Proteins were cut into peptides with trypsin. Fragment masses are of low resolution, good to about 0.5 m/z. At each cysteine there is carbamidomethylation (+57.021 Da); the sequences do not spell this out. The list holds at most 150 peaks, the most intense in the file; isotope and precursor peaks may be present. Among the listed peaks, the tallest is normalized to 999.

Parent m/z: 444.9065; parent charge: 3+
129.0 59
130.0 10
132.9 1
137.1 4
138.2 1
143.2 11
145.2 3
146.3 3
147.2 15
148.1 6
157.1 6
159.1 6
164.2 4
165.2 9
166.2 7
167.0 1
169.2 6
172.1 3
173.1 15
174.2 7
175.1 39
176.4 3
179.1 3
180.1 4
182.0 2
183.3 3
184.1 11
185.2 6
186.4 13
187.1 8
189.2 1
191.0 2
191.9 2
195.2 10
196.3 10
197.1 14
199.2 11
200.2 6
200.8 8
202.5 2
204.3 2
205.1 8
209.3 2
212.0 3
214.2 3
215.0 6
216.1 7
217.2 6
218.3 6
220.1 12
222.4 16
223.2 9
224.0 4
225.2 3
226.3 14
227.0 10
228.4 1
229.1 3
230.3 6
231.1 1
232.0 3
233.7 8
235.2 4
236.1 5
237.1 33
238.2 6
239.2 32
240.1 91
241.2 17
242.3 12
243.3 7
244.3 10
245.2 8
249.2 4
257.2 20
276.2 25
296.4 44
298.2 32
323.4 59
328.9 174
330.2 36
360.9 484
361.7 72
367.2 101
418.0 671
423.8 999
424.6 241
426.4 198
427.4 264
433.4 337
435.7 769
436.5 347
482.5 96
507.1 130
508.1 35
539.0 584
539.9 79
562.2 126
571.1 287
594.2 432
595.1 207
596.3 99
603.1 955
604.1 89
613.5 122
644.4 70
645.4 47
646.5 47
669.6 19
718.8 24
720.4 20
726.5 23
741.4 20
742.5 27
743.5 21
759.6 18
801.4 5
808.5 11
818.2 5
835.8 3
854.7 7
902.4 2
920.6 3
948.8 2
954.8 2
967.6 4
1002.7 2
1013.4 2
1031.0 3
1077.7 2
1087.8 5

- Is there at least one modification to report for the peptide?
  Yes, namely oxidation on M7.

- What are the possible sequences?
  KQLQDEM[+15.9949]LRR (0.99)

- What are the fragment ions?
  175.1: y1, 296.4: y4^2, 720.4: y5, 360.9: y5^2, 418.0: y6^2, 482.5: y7^2, 539.0: y8^2, 603.1: y9^2, 129.0: b2^2, 613.5: b5, 742.5: b6, 426.4: y3-18, 427.4: y3-17, 239.2: b2-18, 240.1: b2-17, 298.2: b5-18^2, 571.1: b9-18^2

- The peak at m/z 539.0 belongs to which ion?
  For m/z 539.0, the assignment is y8^2: the last 8 residues (LQDEMLRR), charge 2+.

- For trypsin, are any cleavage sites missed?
  Cleavage was missed after K1 and R9, for a total of 2.

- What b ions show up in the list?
  b2, b5 and b6.